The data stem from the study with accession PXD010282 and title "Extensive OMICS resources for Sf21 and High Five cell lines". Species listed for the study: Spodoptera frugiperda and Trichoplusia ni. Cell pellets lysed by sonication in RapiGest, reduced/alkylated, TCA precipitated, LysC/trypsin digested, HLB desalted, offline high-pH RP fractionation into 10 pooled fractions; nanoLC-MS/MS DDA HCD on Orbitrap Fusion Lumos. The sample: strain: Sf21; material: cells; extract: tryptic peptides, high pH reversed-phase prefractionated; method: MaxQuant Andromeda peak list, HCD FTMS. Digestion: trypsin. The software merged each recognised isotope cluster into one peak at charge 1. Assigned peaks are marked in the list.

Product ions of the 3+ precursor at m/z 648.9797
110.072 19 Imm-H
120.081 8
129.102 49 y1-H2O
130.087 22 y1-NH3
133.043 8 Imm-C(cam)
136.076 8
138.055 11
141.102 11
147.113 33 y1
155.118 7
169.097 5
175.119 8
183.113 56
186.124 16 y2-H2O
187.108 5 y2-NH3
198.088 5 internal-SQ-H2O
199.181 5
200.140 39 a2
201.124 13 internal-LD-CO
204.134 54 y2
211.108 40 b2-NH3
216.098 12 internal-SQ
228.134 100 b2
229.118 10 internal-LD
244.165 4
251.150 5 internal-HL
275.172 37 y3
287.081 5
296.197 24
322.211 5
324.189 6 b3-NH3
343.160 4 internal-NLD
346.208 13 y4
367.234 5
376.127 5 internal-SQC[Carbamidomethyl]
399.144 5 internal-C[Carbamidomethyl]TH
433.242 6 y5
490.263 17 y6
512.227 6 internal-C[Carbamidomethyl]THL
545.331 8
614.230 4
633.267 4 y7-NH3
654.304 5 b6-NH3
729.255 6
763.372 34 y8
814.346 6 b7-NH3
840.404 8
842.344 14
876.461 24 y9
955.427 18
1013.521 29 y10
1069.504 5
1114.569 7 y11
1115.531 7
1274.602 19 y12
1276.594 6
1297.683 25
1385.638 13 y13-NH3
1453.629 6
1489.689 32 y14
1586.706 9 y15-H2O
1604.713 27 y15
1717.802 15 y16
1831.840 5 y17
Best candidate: LNLDSQC[Carbamidomethyl]THLIC[Carbamidomethyl]GSAAGK
Chance of being right: 0.99
Not ruled out: nothing close
Mods: carbamidomethylation on C7 and carbamidomethylation on C12 | Formula: C79H133N25O28S2 | Error: -1.1 ppm | Share of listed intensity explained: 74% | Cleavages seen: 15 of 17 | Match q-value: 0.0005 | Order not shown by the fragments: S5-Q6, I11-C12